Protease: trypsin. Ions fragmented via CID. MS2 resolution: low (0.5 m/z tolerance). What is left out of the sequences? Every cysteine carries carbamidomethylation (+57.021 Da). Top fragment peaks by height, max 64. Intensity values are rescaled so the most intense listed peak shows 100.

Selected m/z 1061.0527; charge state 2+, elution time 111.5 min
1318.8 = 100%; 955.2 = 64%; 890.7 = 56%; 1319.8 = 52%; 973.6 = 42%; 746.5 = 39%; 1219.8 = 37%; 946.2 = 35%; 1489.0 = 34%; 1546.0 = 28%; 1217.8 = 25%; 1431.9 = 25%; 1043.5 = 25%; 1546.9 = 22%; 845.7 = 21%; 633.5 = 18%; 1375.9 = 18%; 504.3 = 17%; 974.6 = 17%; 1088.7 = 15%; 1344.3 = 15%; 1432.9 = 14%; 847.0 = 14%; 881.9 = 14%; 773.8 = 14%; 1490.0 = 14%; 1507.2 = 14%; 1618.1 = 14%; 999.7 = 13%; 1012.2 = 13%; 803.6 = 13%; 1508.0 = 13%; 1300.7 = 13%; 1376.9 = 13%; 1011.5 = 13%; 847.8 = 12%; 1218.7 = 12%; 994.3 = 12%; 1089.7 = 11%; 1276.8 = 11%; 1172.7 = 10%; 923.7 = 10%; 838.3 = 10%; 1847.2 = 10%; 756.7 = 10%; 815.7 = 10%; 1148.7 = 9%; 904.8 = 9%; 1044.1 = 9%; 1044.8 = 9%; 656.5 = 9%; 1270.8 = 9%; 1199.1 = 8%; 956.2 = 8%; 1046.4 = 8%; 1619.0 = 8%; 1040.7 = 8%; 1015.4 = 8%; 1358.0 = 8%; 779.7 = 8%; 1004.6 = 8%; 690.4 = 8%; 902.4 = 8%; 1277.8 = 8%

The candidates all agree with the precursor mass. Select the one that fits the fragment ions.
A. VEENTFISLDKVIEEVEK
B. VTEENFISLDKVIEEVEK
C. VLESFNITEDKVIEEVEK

Answer: C (VLESFNITEDKVIEEVEK). Number of matched b and y ions: 13 for A, 13 for B and 24 for C.

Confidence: 0.99
Labelled peaks: 504.3 y4, 633.5 y5, 690.4 b6, 746.5 y6, 773.8 y13 2+, 803.6 b7, 845.7 y7, 890.7 y15 2+, 923.7 b16 2+, 946.2 y16-H2O 2+, 955.2 y16 2+, 973.6 y8, 974.6 y8 isotope, 1088.7 y9, 1089.7 y9 isotope, 1148.7 b10, 1217.8 y10, 1218.7 y10 isotope, 1276.8 b11, 1277.8 b11 isotope, 1318.8 y11, 1319.8 y11 isotope, 1375.9 b12, 1376.9 b12 isotope, 1431.9 y12, 1432.9 y12 isotope, 1489.0 b13, 1490.0 b13 isotope, 1546.0 y13, 1546.9 y13 isotope, 1618.1 b14, 1619.0 b14 isotope